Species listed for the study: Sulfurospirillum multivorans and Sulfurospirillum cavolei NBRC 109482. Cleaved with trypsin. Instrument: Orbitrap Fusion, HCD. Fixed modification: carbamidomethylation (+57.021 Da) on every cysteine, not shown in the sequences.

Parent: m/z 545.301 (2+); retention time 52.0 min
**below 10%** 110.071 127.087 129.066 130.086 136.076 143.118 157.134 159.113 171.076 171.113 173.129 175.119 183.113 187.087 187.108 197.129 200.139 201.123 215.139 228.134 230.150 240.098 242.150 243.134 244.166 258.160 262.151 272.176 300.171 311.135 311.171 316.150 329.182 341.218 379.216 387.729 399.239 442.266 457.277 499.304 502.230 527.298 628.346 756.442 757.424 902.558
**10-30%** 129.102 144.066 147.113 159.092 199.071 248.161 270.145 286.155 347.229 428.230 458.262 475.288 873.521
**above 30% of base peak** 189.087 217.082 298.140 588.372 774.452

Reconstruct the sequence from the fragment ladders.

For the precursor at m/z 545.301 in charge state 2+, the neutral mass is 1088.587 Da.

y fragments, read from the C-terminus, starting with one water and one proton (19.018):
y1 147.113: +128.095 = K
y2 248.161: +101.048 = T
y3 347.229: +99.068 = V
y4 475.288: +128.059 = Q
y5 588.372: +113.084 = L/I
y6 774.452: +186.080 = W
y7 873.521: +99.069 = V
Subtracting the last y ion from MH+: 216.07 = a gap consistent with D + T, or E + S

Stepping through the b ions from the N-terminus, beginning from a proton (1.007):
b2 217.082: +216.075 = a gap consistent with D + T, or E + S
b3 316.150: +99.068 = V
b4 502.230: +186.080 = W

What the steps support is [gap 216.075]VWLQVTK; they leave the rest open. Each L may be isoleucine.

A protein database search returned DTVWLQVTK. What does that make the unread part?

The gap of 216.075 is DT, calculated 216.075.
Total: 1088.587 Da calculated, 1088.587 Da from the precursor.

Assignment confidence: 99%
Ions assigned:
m/z 129.102: y1-H2O
m/z 130.086: y1-NH3
m/z 147.113: y1
m/z 159.092: immonium W
m/z 173.129: int TV-CO
m/z 183.113: int TV-H2O
m/z 189.087: a2
m/z 199.071: b2-H2O
m/z 200.139: int QV-CO
m/z 201.123: int TV
m/z 217.082: b2
m/z 228.134: int QV
m/z 230.150: y2-H2O
m/z 242.150: int LQ
m/z 248.161: y2
m/z 258.160: int VW-CO
m/z 272.176: int WL-CO
m/z 286.155: int VW
m/z 298.140: b3-H2O
m/z 300.171: int WL
m/z 311.171: int QVT-H2O
m/z 316.150: b3
m/z 329.182: int QVT
m/z 341.218: int LQV
m/z 347.229: y3
m/z 379.216: y6-NH3 2+
m/z 387.729: y6 2+
m/z 399.239: int VWL
m/z 428.230: int WLQ
m/z 442.266: int LQVT
m/z 457.277: y4-H2O
m/z 458.262: y4-NH3
m/z 475.288: y4
m/z 502.230: b4
m/z 527.298: int VWLQ
m/z 588.372: y5
m/z 756.442: y6-H2O
m/z 757.424: y6-NH3
m/z 774.452: y6
m/z 873.521: y7